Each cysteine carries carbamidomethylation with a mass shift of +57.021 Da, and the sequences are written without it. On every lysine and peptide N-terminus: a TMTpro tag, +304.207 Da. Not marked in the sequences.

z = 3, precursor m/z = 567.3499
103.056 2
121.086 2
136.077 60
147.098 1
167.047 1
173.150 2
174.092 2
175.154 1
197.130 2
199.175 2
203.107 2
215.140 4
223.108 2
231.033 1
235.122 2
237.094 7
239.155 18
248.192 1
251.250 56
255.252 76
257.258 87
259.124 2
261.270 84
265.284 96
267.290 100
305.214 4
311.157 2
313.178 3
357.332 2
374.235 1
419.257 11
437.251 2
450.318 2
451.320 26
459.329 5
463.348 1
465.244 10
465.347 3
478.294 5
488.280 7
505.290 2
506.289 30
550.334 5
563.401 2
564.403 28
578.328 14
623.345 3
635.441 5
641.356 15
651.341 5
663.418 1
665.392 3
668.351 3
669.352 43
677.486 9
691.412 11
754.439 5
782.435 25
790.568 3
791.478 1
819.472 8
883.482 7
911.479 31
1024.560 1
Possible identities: {"CILQFVAIK": "90%"}
PTMs: only the fixed ones | Elemental formula: C67[13C]14H136N14[15N]4O18S | Precursor mass error: -4.3 ppm | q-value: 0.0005 | From protein: ADP-ribose pyrophosphatase, mitochondrial (Nudt9, G3IGY6) | Residues: 195-203 | Neutral mass: 1699.028 Da | Order taken from the database: F5-V6
Fragment assignments: 564.40 y2; 451.32 y1; 578.33 b2; 691.41 b3; 465.24 b1; 819.47 b4; 635.44 y3; 550.33 a2; 305.21 cleaved tag; 437.25 a1; 791.48 a4; 663.42 a3
Probable co-eluting peptide: NSYLEILLK, 3+, precursor 567.68. Ions: 506.29 b2; 669.35 b3; 677.49 y3; 782.44 b4; 790.57 y4; 911.48 b5; 1024.56 b6

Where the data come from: Source organism: Cricetulus griseus. Sample conditions: run type: fraction series; strain: CHO-K1 GS; material: cells; extract: tryptic peptides, high pH reversed-phase fraction; fraction: fraction 4. Digestion: trypsin. The instrument in this experiment was timsTOF Pro.